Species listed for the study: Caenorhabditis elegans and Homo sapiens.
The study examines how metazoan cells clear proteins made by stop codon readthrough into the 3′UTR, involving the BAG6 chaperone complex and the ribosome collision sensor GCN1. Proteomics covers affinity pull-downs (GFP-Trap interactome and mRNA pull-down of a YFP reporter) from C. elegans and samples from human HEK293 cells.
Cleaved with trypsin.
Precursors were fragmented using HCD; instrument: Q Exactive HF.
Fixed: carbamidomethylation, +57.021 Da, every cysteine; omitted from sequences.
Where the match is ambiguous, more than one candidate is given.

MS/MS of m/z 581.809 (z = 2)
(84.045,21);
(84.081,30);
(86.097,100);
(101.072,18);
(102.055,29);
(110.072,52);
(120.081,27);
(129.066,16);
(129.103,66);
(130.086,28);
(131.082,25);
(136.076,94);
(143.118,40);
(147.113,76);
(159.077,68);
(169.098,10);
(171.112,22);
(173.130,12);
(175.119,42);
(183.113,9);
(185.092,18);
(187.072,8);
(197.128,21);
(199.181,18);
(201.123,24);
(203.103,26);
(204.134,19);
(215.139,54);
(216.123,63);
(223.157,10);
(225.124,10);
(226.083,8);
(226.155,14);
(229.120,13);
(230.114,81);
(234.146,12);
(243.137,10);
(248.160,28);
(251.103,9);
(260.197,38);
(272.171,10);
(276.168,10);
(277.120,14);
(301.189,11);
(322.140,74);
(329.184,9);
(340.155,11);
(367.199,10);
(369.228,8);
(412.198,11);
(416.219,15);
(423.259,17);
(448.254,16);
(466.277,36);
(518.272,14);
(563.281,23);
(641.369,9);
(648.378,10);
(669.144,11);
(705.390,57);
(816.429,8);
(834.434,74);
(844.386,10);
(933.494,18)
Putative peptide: SAAVEGSIATTR
Conf.: 99%
Other contenders: none in contention
Modifications: none | Elemental formula: C47H83N15O19 | Intensity explained: 33% | Cleavages seen: 8 of 11 | Protein match: Anillin-like protein 1 (ani-1, Q9XTT4) | Position in protein: 391-402 | Organism: Caenorhabditis elegans | Observed mass: 1161.603 Da | Order not fixed by the main ion series: S1-A2, S7-I8, A9-T10
Annotated peaks: 175.119 y1+ | 276.168 y2+ | 448.254 y4+ | 648.378 y6+ | 705.390 y7+ | 834.434 y8+ | 933.494 y9+ | 159.077 b2+ | 230.114 b3+ | 329.184 b4+ | 816.429 y8-H2O+ | 131.082 a2+ | 301.189 a4+ | 84.045 immonium E-H2O | 86.097 immonium L/I | 102.055 immonium E